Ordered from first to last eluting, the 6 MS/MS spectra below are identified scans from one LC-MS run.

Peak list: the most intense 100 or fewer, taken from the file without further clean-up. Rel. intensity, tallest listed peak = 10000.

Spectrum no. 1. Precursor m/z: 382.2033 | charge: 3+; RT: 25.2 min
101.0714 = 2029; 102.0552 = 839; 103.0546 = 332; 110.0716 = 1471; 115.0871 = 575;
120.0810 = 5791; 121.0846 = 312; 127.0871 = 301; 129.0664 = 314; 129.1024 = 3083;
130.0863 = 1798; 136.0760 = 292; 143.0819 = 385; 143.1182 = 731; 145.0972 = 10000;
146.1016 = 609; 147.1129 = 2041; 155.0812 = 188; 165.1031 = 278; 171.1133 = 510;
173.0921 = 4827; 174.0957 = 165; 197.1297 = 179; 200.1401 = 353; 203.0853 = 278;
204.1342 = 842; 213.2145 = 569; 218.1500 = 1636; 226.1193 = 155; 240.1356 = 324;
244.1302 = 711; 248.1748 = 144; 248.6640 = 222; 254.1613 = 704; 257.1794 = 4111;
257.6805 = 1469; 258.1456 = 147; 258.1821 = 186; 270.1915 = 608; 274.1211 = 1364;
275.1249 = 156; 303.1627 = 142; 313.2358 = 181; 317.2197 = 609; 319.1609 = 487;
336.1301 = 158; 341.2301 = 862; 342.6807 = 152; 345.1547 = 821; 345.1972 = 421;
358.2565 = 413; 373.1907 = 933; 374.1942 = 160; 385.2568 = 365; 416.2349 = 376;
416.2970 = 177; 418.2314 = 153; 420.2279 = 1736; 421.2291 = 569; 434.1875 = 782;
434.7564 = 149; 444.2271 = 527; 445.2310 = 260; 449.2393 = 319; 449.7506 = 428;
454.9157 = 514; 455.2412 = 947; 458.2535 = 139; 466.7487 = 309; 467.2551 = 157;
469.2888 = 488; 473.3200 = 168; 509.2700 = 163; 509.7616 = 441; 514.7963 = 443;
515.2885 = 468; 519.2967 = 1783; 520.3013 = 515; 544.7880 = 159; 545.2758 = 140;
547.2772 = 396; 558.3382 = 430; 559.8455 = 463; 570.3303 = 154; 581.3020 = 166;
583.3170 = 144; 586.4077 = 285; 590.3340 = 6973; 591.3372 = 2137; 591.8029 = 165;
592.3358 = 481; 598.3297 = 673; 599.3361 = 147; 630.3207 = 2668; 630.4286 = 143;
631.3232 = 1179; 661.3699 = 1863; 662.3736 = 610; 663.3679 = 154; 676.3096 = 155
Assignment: RLAQELDDGK - 0.90
PTMs: none | Chemical formula: C47H81N15O18 | Precursor error: -0.3 ppm | Source protein: Phosphoacetylglucosamine mutase (Pgm3, Q9CYR6) | Location: 389-398 | Order not shown by the fragments: R1-L2
Peak identities: 101.07 [immonium Q], 102.06 [immonium E], 127.09 [b2-NH3^2], 129.10 [y1-H2O], 130.09 [y1-NH3], 147.11 [y1], 204.13 [y2], 270.19 [b2], 313.24 [a3], 319.16 [y3], 341.23 [b3], 434.19 [y4], 469.29 [b4], 547.28 [y5], 581.30 [b5-NH3], 598.33 [b5], 599.34 [b5 13C], 676.31 [y6]
Probable second peptide in the scan: TAAVCVAK (2+), giving 173.09 [b2], 218.15 [y2], 244.13 [b3], 317.22 [y3], 420.23 [y4], 519.30 [y5], 545.28 [b6], 590.33 [y6], 661.37 [y7]

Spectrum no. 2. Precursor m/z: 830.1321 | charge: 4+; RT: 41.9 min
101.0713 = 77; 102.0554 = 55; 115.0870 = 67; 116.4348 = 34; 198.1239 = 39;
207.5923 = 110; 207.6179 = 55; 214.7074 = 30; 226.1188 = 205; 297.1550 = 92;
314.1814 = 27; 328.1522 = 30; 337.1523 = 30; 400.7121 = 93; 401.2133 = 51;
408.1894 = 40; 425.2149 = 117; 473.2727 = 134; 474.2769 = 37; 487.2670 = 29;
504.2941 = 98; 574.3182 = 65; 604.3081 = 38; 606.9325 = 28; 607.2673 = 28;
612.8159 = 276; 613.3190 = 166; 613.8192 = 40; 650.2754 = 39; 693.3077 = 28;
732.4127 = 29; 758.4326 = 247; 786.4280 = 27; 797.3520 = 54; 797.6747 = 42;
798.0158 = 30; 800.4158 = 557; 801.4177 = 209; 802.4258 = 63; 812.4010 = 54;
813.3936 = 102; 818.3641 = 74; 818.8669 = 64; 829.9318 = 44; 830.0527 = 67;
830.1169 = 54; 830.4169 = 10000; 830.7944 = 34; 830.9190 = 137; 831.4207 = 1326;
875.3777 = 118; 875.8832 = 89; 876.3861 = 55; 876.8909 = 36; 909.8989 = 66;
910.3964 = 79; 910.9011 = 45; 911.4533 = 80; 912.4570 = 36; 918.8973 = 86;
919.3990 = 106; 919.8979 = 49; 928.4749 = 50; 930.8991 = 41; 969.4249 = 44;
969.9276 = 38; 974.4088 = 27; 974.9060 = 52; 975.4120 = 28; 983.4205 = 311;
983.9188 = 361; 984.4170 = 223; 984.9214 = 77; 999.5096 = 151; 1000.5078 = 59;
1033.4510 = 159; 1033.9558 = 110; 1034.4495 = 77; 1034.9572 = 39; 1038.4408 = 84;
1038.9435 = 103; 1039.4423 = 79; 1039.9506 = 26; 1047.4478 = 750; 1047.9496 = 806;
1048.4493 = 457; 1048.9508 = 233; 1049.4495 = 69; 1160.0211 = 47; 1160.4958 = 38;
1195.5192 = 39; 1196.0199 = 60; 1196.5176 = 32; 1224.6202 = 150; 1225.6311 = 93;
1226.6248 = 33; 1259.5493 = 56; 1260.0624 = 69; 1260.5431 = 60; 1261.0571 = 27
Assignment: ETPSRETVRSEMCENSEQPQAQPETPTQK - 0.99
PTMs: none | Chemical formula: C133H217N41O54S2 | Precursor error: +1.7 ppm | Source protein: Reticulon-3 (Rtn3, Q9ES97) | Location: 500-528 | Order not shown by the fragments: E1-P3, S4-E14, P19-Q20, P23-E24, P26-K29
Peak identities: 101.07 [immonium Q], 102.06 [a1], 198.12 [int QP-CO], 226.12 [int QP], 297.16 [int PQA], 328.15 [b3], 400.71 [y7^2], 401.21 [y7^2 13C], 425.21 [int QPQA], 473.27 [y4], 474.28 [y4 13C], 574.32 [y5], 604.31 [y11-NH3^2], 612.82 [y11^2], 613.32 [y11^2 13C], 613.82 [y11^2 13C2], 797.35 [b21^3], 800.42 [y7], 801.42 [y7 13C], 802.43 [y7 13C2], 818.36 [b14^2], 818.87 [b14^2 13C], 875.38 [b15^2], 875.88 [b15^2 13C], 876.39 [b15^2 13C2], 876.89 [b15^2 13C3], 909.90 [b16-H2O^2], 910.40 [b16-H2O^2 13C], 910.90 [b16-H2O^2 13C2], 911.45 [y8-NH3], 912.46 [y8-NH3 13C], 918.90 [b16^2], 919.40 [b16^2 13C], 919.90 [b16^2 13C2], 928.47 [y8], 974.41 [b17-H2O^2], 974.91 [b17-NH3^2], 975.41 [b17-NH3^2 13C], 983.42 [b17^2], 983.92 [b17^2 13C], 984.42 [b17^2 13C2], 984.92 [b17^2 13C3], 999.51 [y9], 1000.51 [y9 13C], 1038.44 [b18-H2O^2], 1038.94 [b18-H2O^2 13C], 1039.44 [b18-H2O^2 13C2], 1039.95 [b18-H2O^2 13C3], 1047.45 [b18^2], 1047.95 [b18^2 13C], 1048.45 [b18^2 13C2], 1048.95 [b18^2 13C3], 1195.52 [b21^2], 1196.02 [b21^2 13C], 1196.52 [b21^2 13C2], 1224.62 [y11], 1225.63 [y11 13C], 1226.62 [y11 13C2], 1259.55 [b22^2]

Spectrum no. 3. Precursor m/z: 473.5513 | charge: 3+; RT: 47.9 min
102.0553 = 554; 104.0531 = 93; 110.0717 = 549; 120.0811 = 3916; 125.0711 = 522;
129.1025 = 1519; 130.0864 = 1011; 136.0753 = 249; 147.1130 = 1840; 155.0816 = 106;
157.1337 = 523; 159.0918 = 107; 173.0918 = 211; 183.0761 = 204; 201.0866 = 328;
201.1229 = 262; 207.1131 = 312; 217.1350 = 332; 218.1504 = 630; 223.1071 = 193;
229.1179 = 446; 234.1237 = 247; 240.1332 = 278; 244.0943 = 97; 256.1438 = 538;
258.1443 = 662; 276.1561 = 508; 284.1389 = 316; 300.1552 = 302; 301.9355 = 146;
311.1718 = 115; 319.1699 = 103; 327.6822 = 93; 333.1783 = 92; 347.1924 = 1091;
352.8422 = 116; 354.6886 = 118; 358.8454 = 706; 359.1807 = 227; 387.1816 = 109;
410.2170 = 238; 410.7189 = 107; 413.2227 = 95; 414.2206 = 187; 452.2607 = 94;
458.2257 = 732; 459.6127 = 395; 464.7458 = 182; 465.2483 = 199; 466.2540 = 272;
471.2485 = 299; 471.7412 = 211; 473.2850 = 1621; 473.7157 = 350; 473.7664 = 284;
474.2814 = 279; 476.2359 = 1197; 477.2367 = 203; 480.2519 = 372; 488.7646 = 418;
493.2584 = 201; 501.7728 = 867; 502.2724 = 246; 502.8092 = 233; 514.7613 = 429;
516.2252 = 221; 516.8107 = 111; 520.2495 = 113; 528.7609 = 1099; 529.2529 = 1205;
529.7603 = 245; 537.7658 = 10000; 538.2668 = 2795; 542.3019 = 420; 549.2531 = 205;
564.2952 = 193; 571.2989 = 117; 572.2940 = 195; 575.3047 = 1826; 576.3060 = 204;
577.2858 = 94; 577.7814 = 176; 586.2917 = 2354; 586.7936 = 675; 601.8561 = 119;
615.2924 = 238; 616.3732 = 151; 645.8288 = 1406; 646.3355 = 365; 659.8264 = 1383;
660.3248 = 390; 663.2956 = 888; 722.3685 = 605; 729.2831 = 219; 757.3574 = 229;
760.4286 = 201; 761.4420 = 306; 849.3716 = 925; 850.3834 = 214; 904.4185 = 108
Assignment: NFDQEGLVEHCK - 0.90
PTMs: none | Chemical formula: C60H91N17O21S | Precursor error: +1.7 ppm | Source protein: E3 ubiquitin-protein ligase RNF114 (Rnf114, Q9ET26) | Location: 151-162 | Order not shown by the fragments: N1-L7, H10-C11
Peak identities: 102.06 [immonium E], 110.07 [immonium H], 120.08 [immonium F], 129.10 [y1-H2O], 130.09 [y1-NH3], 147.11 [y1], 234.12 [a2], 387.18 [y3], 516.23 [y4], 615.29 [y5]
Probable second peptide in the scan: RFHGRAFSDPFVEAEK (4+), giving 276.16 [y2], 347.19 [y3], 476.24 [y4], 575.30 [y5], 722.37 [y6]

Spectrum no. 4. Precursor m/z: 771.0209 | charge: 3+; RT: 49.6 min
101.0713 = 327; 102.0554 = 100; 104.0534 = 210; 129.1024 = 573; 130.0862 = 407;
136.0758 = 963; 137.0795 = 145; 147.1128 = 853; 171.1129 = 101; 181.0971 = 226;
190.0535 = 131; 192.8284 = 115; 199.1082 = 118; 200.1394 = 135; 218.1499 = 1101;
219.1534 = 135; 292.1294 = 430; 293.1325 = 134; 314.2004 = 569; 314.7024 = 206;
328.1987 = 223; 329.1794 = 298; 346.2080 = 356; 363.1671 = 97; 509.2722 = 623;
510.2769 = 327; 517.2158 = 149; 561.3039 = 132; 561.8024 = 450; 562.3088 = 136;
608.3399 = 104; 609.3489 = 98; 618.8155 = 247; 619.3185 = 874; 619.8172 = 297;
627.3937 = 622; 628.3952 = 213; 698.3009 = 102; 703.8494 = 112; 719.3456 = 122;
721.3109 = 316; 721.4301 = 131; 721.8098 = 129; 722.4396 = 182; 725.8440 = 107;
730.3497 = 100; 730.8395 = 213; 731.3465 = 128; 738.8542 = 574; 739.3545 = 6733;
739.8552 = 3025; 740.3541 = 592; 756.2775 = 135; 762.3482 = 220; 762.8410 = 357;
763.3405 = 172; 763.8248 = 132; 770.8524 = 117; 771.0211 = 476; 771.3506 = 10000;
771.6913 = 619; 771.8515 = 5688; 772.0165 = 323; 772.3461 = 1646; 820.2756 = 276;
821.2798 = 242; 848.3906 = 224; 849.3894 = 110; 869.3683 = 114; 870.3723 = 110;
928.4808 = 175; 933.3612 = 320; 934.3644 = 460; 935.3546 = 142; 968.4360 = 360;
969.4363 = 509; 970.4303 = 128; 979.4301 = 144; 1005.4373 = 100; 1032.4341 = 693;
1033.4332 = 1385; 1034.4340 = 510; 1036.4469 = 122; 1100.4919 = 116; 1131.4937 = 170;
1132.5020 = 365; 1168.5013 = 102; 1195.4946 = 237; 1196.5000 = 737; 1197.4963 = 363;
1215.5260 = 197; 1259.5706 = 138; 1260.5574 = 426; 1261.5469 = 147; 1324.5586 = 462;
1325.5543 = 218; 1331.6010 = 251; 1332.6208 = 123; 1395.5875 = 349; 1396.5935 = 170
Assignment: VRGQYDEMGESMADDPRNLK - 0.90
PTMs: none | Chemical formula: C94H151N29O35S2 | Precursor error: +1.7 ppm | Source protein: Protein piccolo (Pclo, Q9QYX7) | Location: 3348-3367 | Order not shown by the fragments: V1-D6, E10-M12, A13-D15, P16-L19
Peak identities: 101.07 [immonium Q], 102.06 [immonium E], 104.05 [immonium M], 129.10 [y1-H2O], 130.09 [y1-NH3], 136.08 [immonium Y], 137.08 [immonium Y 13C], 147.11 [y1], 314.20 [y5^2], 314.70 [y5^2 13C], 627.39 [y5], 628.40 [y5 13C], 719.35 [b6], 771.02 [precursor^3], 848.39 [b7], 849.39 [b7 13C], 928.48 [y8], 979.43 [b8], 1036.45 [b9], 1332.62 [y12]

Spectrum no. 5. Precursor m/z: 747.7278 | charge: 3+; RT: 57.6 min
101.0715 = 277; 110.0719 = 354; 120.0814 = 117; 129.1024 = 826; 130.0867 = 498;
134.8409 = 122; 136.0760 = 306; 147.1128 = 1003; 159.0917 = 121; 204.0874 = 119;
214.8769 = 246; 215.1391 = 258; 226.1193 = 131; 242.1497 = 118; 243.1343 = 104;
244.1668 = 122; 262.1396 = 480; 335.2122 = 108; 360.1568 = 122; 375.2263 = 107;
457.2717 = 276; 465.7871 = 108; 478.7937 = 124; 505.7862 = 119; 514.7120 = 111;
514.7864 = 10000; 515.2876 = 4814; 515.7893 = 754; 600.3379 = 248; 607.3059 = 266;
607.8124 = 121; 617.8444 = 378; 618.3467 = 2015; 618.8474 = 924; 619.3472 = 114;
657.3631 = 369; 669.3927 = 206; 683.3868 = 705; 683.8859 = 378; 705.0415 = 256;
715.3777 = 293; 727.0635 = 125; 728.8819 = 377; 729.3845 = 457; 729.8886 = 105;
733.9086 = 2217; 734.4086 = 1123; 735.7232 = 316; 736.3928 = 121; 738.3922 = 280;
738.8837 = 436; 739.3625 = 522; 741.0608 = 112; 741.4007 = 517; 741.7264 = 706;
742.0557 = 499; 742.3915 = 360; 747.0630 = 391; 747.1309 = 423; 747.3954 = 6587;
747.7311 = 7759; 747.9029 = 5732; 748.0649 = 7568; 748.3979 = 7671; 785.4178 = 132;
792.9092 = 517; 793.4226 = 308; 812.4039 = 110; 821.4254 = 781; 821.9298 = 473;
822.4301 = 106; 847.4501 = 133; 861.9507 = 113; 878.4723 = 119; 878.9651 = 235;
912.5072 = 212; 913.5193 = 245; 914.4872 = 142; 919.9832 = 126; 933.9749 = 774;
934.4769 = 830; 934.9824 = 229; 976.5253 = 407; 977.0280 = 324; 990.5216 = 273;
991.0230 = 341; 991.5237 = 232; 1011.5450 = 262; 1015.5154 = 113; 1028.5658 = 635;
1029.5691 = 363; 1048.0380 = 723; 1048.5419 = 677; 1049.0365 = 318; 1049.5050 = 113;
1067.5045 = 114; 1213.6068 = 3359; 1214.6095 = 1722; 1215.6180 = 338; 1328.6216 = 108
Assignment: RRIVGSPFDPTTEQGPQIDK - 0.99
PTMs: none | Chemical formula: C97H157N29O32 | Precursor error: +3.0 ppm | Source protein: Retinal dehydrogenase 2 (Aldh1a2, Q62148) | Location: 346-365 | Order not shown by the fragments: R1-S6, P7-F8, P10-T11, T12-E13, P16-Q17
Peak identities: 101.07 [immonium Q], 120.08 [immonium F], 129.10 [y1-H2O], 130.09 [y1-NH3], 147.11 [y1], 226.12 [int PQ], 242.15 [int QI], 262.14 [y2], 335.21 [b6^2], 360.16 [int PFD], 375.23 [y3], 457.27 [b8^2], 505.79 [b9-H2O^2], 514.79 [b9^2], 515.29 [b9^2 13C], 515.79 [b9^2 13C2], 600.34 [y5], 607.31 [y11^2], 607.81 [y11^2 13C], 657.36 [y6], 728.88 [b13^2], 729.38 [b13^2 13C], 729.89 [b13^2 13C2], 747.73 [precursor^3], 748.06 [precursor^3 13C], 748.40 [precursor^3 13C2], 785.42 [y7], 792.91 [b14^2], 812.40 [b15-H2O^2], 821.43 [b15^2], 821.93 [b15^2 13C], 822.43 [b15^2 13C2], 933.97 [b17^2], 934.48 [b17^2 13C], 934.98 [b17^2 13C2], 990.52 [b18^2], 991.02 [b18^2 13C], 991.52 [b18^2 13C2], 1011.55 [b9-NH3], 1015.52 [y9], 1028.57 [b9], 1029.57 [b9 13C], 1048.04 [b19^2], 1048.54 [b19^2 13C], 1049.04 [b19^2 13C2], 1213.61 [y11], 1214.61 [y11 13C], 1215.62 [y11 13C2], 1328.62 [y12]

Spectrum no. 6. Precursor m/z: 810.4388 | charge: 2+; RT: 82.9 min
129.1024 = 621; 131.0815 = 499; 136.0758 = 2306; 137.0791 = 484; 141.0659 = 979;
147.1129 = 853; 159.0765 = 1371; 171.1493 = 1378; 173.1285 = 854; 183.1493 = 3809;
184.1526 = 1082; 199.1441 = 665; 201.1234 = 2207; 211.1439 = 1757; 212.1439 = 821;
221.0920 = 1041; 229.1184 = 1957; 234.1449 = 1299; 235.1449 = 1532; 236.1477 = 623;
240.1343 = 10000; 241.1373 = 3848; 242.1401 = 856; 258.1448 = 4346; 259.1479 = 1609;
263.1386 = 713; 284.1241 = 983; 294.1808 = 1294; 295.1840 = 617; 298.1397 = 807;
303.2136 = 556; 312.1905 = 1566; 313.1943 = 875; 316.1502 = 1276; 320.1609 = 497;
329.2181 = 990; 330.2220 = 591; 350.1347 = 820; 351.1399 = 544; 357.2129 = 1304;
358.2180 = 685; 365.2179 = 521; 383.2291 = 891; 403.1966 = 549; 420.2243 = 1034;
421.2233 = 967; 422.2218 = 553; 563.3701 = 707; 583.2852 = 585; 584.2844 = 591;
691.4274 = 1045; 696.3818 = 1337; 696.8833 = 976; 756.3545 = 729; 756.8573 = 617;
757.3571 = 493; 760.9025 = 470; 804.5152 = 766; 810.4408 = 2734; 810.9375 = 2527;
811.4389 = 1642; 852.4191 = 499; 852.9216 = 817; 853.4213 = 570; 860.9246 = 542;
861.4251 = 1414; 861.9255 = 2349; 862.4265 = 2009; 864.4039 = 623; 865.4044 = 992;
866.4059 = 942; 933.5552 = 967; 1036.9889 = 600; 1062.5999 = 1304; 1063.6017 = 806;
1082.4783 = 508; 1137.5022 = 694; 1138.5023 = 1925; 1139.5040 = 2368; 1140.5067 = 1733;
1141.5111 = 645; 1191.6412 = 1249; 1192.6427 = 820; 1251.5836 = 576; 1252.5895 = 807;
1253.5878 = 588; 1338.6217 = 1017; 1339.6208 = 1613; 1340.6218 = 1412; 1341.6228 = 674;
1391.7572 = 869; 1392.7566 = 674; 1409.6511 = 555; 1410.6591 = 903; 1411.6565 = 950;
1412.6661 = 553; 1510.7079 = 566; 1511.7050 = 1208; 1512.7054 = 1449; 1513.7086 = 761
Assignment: VESLEEEIQFLRK - 0.99
PTMs: none | Chemical formula: C72H118N18O24 | Precursor error: +4.0 ppm | Source protein: Glial fibrillary acidic protein (Gfap, P03995) | Location: 187-199 | Order not shown by the fragments: F10-L11
Peak identities: 129.10 [y1-H2O], 147.11 [y1], 201.12 [a2], 229.12 [b2], 298.14 [b3-H2O], 303.21 [y2], 316.15 [b3], 563.37 [y4], 691.43 [y5], 696.38 [y11^2], 696.88 [y11^2 13C], 760.90 [y12^2], 804.52 [y6], 810.44 [precursor^2], 810.94 [precursor^2 13C], 811.44 [precursor^2 13C2], 933.56 [y7], 1062.60 [y8], 1063.60 [y8 13C], 1191.64 [y9], 1192.64 [y9 13C], 1391.76 [y11], 1392.76 [y11 13C]

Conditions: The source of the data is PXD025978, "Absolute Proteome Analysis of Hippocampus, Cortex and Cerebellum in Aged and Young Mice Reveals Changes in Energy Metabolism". Sampled organism(s): Mus musculus. Conditions of this sample: strain: C57BL/10J; extract: SDS lysate, MED FASP LysC and trypsin digest. Proteins were proteolysed with trypsin. Fragmentation: HCD; instrument: Q Exactive HF.